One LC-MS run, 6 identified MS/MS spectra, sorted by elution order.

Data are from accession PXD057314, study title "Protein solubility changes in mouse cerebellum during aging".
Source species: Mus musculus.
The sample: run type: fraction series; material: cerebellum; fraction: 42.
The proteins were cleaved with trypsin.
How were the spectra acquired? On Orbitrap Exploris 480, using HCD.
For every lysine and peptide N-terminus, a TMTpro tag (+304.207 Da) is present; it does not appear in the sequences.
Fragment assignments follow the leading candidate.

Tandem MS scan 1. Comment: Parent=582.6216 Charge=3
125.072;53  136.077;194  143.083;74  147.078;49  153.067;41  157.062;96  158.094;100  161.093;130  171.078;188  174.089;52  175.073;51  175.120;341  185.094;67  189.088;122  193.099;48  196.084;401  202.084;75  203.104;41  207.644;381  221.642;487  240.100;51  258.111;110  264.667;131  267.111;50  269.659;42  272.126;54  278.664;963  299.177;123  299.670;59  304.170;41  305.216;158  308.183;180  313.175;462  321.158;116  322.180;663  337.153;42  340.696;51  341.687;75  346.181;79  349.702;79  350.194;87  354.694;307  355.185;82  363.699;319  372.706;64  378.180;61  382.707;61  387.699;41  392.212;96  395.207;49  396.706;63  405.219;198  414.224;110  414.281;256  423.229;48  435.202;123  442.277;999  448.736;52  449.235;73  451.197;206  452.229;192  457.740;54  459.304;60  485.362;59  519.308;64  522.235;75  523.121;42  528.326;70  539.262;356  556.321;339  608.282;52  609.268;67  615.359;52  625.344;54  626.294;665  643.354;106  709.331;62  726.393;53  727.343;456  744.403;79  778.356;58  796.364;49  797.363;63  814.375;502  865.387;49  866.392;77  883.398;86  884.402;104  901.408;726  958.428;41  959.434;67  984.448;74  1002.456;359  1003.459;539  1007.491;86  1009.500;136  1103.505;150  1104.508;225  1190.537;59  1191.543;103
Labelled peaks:
* 175.120 = y1 +R
* 395.207 = y3 +GY
* 452.229 = y4 +G
* 539.262 = y5 +S
* 626.294 = y6 +S
* 727.343 = y7 +T
* 814.375 = y8 +S
* 901.408 = y9 +S
* 1002.456 = y10 +T
* 1103.505 = y11 +T
* 1190.537 = y12 +S
* 442.277 = b1 +H
* 221.642 = b1^2
* 556.321 = b2 +N
* 278.664 = b2^2
* 643.354 = b3 +S
* 322.180 = b3^2
* 744.403 = b4 +T
* 372.706 = b4^2
* 423.229 = b5^2 +T
* 158.094 = y1-NH3
* 321.158 = y2-NH3
* 378.180 = y3-NH3
* 435.202 = y4-NH3
* 522.235 = y5-NH3
* 608.282 = y6-H2O
* 609.268 = y6-NH3
* 709.331 = y7-H2O
* 796.364 = y8-H2O
* 883.398 = y9-H2O
* 984.448 = y10-H2O
* 269.659 = b2-H2O^2
* 625.344 = b3-H2O
* 313.175 = b3-H2O^2
* 726.393 = b4-H2O
* 363.699 = b4-H2O^2
* 414.224 = b5-H2O^2
* 457.740 = b6-H2O^2
* 414.281 = a1
* 528.326 = a2
* 615.359 = a3
* 147.078 = int. SS-CO
* 157.062 = int. SS-H2O
* 161.093 = int. ST-CO
* 171.078 = int. ST-H2O
* 174.089 = int. NS-CO
* 175.073 = int. SS
* 185.094 = int. TT-H2O
* 189.088 = int. ST
* 202.084 = int. NS
* 203.104 = int. TT
* 136.077 = immonium Y
* 305.216 = tag ion
Best hit: HNSTTSSTSSGGYR
Estimated probability: 0.99
Modifications: only the fixed ones
Precursor mass error: +7.4 ppm
Bonds covered: 12 of 13
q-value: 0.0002

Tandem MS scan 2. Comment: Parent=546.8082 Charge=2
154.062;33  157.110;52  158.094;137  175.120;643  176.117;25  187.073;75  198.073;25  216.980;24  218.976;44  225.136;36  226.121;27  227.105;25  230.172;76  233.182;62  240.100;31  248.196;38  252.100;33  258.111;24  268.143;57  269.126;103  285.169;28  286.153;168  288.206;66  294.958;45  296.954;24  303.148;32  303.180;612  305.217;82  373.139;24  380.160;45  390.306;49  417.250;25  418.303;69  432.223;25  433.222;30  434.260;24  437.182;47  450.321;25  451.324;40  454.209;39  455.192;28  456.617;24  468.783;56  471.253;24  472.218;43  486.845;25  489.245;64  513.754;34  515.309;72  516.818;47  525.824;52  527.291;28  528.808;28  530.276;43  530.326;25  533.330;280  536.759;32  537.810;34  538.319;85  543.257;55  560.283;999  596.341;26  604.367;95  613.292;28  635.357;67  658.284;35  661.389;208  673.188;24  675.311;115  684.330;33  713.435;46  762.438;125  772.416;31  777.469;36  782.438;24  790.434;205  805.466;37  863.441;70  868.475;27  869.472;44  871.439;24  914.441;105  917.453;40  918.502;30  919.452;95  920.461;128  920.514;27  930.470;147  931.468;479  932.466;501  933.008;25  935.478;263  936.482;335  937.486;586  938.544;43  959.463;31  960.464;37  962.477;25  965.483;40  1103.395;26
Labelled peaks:
* 175.120 = y1 +R
* 303.180 = y2 +Q
* 432.223 = y3 +E
* 489.245 = y4 +G
* 560.283 = y5 +A
* 675.311 = y6 +D
* 418.303 = b1 +L
* 533.330 = b2 +D
* 604.367 = b3 +A
* 661.389 = b4 +G
* 790.434 = b5 +E
* 157.110 = y1-H2O
* 158.094 = y1-NH3
* 285.169 = y2-H2O
* 286.153 = y2-NH3
* 472.218 = y4-NH3
* 543.257 = y5-NH3
* 658.284 = y6-NH3
* 772.416 = b5-H2O
* 390.306 = a1
* 762.438 = a5
* 187.073 = int. DA
* 240.100 = int. EQ-H2O
* 258.111 = int. EQ
* 373.139 = int. DAGE
* 305.217 = tag ion
Best hit: LDAGEQR
Estimated probability: 0.99
Modifications: only the fixed ones
Precursor mass error: +11.2 ppm
Bonds covered: 6 of 6
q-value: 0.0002
Organism: Mus musculus

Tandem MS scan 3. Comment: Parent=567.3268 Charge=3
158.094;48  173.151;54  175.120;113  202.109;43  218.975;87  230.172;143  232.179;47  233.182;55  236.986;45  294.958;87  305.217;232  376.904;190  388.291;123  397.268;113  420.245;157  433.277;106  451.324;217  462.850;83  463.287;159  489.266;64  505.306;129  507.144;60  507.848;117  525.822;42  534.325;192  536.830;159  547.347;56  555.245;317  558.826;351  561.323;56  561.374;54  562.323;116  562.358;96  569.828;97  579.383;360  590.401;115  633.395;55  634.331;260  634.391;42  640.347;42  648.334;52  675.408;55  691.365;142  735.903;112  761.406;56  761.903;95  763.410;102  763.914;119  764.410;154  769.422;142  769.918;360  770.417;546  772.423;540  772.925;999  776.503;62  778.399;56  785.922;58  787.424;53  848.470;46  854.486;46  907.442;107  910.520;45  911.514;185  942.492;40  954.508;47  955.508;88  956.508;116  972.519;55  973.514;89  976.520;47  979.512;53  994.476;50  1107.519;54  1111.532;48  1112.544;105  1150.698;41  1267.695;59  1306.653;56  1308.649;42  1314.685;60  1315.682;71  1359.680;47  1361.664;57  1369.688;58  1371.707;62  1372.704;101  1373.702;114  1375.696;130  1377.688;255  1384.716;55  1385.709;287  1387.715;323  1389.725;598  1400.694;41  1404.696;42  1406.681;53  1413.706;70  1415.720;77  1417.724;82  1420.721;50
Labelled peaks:
* 451.324 = y1 +K
* 397.268 = y4^2 +SVR
* 505.306 = y6^2 +SE
* 569.828 = y7^2 +E
* 1267.695 = y8 +E
* 433.277 = b1 +Q
* 562.323 = b2 +E
* 691.365 = b3 +E
* 778.399 = b4 +S
* 907.442 = b5 +E
* 994.476 = b6 +S
* 590.401 = y2-NH3
* 776.503 = y4-NH3
* 534.325 = a2
* 561.323 = p-H2O^3
* 305.217 = tag ion
Best hit: QEESESVRK
Estimated probability: 0.90
Modifications: only the fixed ones
Precursor mass error: +11.1 ppm
Bonds covered: 7 of 8
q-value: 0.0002
Organism: Mus musculus

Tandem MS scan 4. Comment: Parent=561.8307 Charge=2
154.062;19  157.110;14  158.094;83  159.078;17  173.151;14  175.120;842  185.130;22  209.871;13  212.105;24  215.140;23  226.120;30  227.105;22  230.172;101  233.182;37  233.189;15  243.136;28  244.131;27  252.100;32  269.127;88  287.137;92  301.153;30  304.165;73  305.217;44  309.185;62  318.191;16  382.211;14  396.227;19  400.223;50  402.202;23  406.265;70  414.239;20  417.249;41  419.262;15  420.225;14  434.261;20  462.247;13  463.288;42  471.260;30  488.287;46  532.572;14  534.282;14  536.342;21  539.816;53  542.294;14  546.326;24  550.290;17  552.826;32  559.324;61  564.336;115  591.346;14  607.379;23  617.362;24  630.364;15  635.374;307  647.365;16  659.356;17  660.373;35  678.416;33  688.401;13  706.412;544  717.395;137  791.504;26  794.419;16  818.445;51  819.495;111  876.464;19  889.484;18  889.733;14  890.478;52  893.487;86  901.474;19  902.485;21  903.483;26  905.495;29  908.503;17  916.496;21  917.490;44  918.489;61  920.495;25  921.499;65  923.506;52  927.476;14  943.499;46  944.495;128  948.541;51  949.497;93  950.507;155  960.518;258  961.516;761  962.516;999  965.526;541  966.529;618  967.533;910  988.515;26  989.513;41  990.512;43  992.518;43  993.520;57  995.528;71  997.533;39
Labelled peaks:
* 175.120 = y1 +R
* 304.165 = y2 +E
* 417.249 = y3 +I
* 488.287 = y4 +A
* 559.324 = y5 +A
* 660.373 = y6 +T
* 717.395 = y7 +G
* 406.265 = b1 +T
* 463.288 = b2 +G
* 564.336 = b3 +T
* 635.374 = b4 +A
* 706.412 = b5 +A
* 819.495 = b6 +I
* 948.541 = b7 +E
* 157.110 = y1-H2O
* 158.094 = y1-NH3
* 287.137 = y2-NH3
* 400.223 = y3-NH3
* 471.260 = y4-NH3
* 542.294 = y5-NH3
* 546.326 = b3-H2O
* 617.362 = b4-H2O
* 688.401 = b5-H2O
* 536.342 = a3
* 607.379 = a4
* 678.416 = a5
* 791.504 = a6
* 552.826 = p-H2O^2
* 226.120 = int. TAA-H2O
* 244.131 = int. TAA
* 301.153 = int. GTAA
* 305.217 = tag ion
Best hit: TGTAAIER
Estimated probability: 0.99
Modifications: only the fixed ones
Precursor mass error: +9.2 ppm
Bonds covered: 7 of 7
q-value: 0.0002
Organism: Mus musculus

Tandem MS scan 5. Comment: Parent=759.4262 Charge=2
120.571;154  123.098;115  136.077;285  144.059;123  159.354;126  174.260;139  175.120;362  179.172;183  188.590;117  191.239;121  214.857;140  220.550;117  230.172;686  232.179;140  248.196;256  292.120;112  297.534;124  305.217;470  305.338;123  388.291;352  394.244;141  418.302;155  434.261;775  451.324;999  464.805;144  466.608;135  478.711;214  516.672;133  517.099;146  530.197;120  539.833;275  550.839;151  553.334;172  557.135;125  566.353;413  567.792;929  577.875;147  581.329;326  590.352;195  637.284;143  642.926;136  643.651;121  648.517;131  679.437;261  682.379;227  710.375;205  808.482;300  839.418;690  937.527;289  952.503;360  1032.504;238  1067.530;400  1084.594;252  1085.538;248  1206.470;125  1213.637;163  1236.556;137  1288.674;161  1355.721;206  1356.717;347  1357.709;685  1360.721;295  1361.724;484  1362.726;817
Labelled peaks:
* 451.324 = y1 +K
* 566.353 = y2 +D
* 679.437 = y3 +I
* 808.482 = y4 +E
* 937.527 = y5 +E
* 1084.594 = y6 +F
* 434.261 = b1 +E
* 581.329 = b2 +F
* 710.375 = b3 +E
* 839.418 = b4 +E
* 952.503 = b5 +I
* 1067.530 = b6 +D
* 553.334 = a2
* 682.379 = a3
* 305.217 = tag ion
Best hit: EFEEIDK
Estimated probability: 0.99
Modifications: only the fixed ones
Precursor mass error: +7.1 ppm
Bonds covered: 6 of 6
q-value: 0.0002
Organism: Mus musculus

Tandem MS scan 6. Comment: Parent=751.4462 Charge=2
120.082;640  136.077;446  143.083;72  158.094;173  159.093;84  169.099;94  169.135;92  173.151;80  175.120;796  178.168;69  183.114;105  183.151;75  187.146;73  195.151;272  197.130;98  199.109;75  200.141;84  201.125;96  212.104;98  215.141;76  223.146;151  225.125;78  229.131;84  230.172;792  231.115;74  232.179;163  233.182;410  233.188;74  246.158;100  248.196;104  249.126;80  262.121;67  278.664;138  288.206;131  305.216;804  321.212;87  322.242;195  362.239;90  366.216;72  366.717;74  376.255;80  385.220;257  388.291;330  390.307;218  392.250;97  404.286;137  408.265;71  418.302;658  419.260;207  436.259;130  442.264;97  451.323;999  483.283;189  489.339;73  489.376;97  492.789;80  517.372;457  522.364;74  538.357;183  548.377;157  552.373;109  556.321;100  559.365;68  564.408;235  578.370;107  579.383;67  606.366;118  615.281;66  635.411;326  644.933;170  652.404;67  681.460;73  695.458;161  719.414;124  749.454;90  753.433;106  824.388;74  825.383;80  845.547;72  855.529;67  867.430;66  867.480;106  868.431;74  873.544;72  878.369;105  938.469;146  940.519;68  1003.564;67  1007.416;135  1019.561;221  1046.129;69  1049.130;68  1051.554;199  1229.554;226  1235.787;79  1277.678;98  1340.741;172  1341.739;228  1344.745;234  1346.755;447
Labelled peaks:
* 451.323 = y1 +K
* 538.357 = y2 +S
* 635.411 = y3 +P
* 749.454 = y4 +N
* 436.259 = b1 +M
* 606.366 = b3 +GL
* 753.433 = b4 +F
* 867.480 = b5 +N
* 366.717 = y4-NH3^2
* 408.265 = a1
* 578.370 = a3
* 120.082 = immonium F
* 305.216 = tag ion
Best hit: MGLFNPSK
Estimated probability: 0.99
Modifications: only the fixed ones
Precursor mass error: +10.6 ppm
Bonds covered: 6 of 7
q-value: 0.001
Organism: Mus musculus